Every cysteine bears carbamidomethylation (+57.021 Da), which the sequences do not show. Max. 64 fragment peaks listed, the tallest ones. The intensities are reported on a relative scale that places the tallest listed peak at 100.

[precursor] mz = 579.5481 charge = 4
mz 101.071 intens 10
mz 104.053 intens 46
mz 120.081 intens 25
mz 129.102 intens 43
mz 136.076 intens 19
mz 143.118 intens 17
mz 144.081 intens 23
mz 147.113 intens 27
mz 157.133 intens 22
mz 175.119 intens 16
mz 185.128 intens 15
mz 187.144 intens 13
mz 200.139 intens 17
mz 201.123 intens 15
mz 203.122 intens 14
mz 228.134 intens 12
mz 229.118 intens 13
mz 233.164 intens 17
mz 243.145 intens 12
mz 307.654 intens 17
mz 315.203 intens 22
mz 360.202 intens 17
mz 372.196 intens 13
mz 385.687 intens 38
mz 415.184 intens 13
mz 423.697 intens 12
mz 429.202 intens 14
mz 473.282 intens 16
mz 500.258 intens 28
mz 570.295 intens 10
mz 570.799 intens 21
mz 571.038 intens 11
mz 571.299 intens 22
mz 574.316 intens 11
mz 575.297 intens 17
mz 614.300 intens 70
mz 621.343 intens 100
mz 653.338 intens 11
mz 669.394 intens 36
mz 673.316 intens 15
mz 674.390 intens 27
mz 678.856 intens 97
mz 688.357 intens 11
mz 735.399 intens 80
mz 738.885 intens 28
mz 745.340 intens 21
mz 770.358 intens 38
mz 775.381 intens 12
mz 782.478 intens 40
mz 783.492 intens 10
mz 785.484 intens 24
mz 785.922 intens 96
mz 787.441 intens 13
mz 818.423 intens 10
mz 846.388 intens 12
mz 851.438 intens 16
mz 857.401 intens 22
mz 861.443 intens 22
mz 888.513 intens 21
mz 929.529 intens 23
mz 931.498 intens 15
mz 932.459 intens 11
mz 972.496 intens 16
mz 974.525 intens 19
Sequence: RTNQNMTIDLRPICEIGQR [99%]
Modifications: only the fixed ones
Chemical formula: C94H163N33O31S2
Calculated monoisotopic mass: 2314.1634 Da
Error: -0.1 ppm
Cleavages seen: 11 of 18
Source protein: DNA-directed RNA polymerase subunit beta (rpoB, A0A4Q5HJ40)
Residues: 725-743
Neutral mass: 2314.163 Da
Residues whose order the peaks leave open: R1-N3, L10-R11, P12-E15, G17-Q18
Labelled peaks:
y10++ 621.343
y11++ 678.856
y13++ 785.922
y12++ 735.399
b5 614.300
imm. M 104.053
b4 500.258
b6 745.340
p-NH3++++ 575.297
y3 360.202
b5++ 307.654
y1 175.119
y8 972.496
y14++ 851.438
y4 473.282
int(ID-CO) 201.123
b3 372.196
b7-NH3++ 415.184
int(ID) 229.118
b7++ 423.697
b7 846.388
imm. Q 101.071
Apparently also in the isolation window: KNELALIVSPDGDAPAK/3 at m/z 579.98, with y1 147.113, b2 243.145, y3 315.203, b6 669.394, y7 673.316, b7 782.478, y9 857.401

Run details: Protease: trypsin. Precursors were fragmented using HCD; instrument: Orbitrap Exploris 480.